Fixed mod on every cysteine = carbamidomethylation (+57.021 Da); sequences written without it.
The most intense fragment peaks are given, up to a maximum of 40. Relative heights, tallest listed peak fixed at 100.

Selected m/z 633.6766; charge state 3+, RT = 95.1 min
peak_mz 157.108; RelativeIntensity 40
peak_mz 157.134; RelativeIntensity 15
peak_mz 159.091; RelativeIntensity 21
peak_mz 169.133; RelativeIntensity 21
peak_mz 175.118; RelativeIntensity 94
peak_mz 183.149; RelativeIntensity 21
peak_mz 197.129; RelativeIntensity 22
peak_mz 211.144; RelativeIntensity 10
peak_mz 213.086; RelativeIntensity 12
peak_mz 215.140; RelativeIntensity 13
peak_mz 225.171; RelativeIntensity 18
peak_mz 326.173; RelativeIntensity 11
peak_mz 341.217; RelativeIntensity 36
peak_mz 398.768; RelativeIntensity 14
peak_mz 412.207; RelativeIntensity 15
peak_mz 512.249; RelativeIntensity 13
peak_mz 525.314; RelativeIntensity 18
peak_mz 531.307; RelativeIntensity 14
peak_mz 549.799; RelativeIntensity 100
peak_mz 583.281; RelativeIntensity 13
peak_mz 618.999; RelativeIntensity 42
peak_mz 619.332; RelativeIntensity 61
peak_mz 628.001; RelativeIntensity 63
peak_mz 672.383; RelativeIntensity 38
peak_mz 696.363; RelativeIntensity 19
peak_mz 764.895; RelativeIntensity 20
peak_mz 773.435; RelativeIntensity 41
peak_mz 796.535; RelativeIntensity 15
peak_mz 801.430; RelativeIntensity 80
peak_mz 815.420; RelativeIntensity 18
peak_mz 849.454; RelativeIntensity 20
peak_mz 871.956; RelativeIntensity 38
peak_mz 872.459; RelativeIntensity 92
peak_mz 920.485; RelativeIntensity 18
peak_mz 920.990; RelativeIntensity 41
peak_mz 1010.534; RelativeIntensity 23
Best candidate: no confident match
Measured neutral mass: 1898.008 Da

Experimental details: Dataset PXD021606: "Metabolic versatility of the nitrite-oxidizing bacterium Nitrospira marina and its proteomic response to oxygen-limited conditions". This one is from Nitrospira marina Nb-295. Experimental condition: strain: Nb-295; material: cells. The proteins were cleaved with trypsin. MS used: Q Exactive.